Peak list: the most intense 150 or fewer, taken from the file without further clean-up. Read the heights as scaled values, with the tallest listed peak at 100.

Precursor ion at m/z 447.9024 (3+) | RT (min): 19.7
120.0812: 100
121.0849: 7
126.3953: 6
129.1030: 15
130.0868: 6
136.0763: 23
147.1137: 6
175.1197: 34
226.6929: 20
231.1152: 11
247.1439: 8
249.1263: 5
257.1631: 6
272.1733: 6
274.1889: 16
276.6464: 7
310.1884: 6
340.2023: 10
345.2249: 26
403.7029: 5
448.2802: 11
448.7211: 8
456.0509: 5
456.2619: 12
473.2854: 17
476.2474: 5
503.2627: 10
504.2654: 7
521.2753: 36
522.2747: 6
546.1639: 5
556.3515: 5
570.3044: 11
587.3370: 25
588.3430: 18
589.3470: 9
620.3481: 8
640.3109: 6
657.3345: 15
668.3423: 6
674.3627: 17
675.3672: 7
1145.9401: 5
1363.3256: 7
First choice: KAGTYFSNQAVR
Reliability: very strong, 99%
Also possible: nothing close
Modified residues: none
Error: +1.2 ppm
Matched intensity: 61%
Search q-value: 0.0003
From protein: Protein RRP5 homolog (PDCD11, Q14690)
Location: 317-328
Protein's organism: Homo sapiens
Ion assignments: 120.0812 b3-H2O 2+, 136.0763 immonium Y, 175.1197 y1, 257.1631 b3, 274.1889 y2, 340.2023 b4-H2O, 345.2249 y3, 456.2619 y4-NH3, 473.2854 y4, 503.2627 b5-H2O, 504.2654 b5-H2O isotope, 521.2753 b5, 522.2747 b5 isotope, 570.3044 y5-NH3, 657.3345 y6-NH3, 668.3423 b6, 674.3627 y6, 675.3672 y6 isotope

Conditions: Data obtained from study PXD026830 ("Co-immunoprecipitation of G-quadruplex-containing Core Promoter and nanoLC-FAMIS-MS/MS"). The sample comes from Homo sapiens. Conditions of this sample: strain: HEK293T; material: nuclear extract; extract: pull-down with biotinylated G4-containing core promoter DNA; treatment: TMPyP4; dose: 20 µM. The digest was prepared with trypsin. Precursors were fragmented using HCD; instrument: Orbitrap Exploris 480.